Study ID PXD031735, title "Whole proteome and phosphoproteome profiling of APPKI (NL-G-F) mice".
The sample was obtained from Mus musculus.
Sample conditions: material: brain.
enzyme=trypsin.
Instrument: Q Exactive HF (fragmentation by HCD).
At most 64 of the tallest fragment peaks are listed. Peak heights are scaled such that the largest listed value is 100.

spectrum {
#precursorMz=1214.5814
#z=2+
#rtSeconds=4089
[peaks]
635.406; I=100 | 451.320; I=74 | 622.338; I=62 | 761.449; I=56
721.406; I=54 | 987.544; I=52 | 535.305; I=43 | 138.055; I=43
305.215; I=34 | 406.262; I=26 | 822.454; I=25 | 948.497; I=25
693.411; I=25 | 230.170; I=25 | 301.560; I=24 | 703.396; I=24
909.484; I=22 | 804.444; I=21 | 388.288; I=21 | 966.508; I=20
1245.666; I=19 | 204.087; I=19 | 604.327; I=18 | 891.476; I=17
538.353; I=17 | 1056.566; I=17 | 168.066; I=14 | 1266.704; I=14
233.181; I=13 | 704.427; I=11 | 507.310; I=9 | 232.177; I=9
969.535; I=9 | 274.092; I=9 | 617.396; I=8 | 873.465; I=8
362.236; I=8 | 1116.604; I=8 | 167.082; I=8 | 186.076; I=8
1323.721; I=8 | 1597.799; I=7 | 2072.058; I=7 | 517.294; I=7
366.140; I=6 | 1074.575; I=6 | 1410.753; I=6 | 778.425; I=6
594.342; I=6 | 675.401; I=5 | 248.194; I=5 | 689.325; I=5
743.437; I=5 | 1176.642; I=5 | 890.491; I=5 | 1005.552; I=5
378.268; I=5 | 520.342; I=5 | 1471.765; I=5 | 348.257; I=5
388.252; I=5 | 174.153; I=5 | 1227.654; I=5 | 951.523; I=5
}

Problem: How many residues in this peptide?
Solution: Number of residues: 17.

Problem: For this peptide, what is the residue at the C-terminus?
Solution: Lysine (K).

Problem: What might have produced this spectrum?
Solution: (tmtpro)-TESVTSGPLS(ph)PEGS(ph)PSK(tmtpro)
Reliability: very strong, 99%

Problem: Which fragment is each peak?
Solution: {"305.215": "cleaved tag", "378.268": "a1", "406.262": "b1", "451.320": "y1", "507.310": "a2", "517.294": "b2-H2O", "520.342": "y2-H2O", "535.305": "b2", "538.353": "y2", "594.342": "a3", "604.327": "b3-H2O", "617.396": "y3-H2O", "622.338": "b3", "635.406": "y3", "693.411": "a4", "703.396": "b4-H2O", "704.427": "y4-H3PO4", "721.406": "b4", "761.449": "y5-H3PO4", "804.444": "b5-H2O", "822.454": "b5", "890.491": "y6-H3PO4", "891.476": "b6-H2O", "909.484": "b6", "948.497": "b7-H2O", "966.508": "b7", "987.544": "y7-H3PO4", "1176.642": "b9", "1245.666": "b10-H3PO4", "1471.765": "b12-H3PO4"}

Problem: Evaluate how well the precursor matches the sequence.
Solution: Referenced to the computed m/z of 1214.5807, the error is +0.6 ppm.

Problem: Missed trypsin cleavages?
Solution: No missed sites.

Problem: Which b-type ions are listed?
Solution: b1, b2, b3, b4, b5, b6, b7 and b9.

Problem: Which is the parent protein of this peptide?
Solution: Beta-adducin (Add2, Q9QYB8), residues 683 to 699.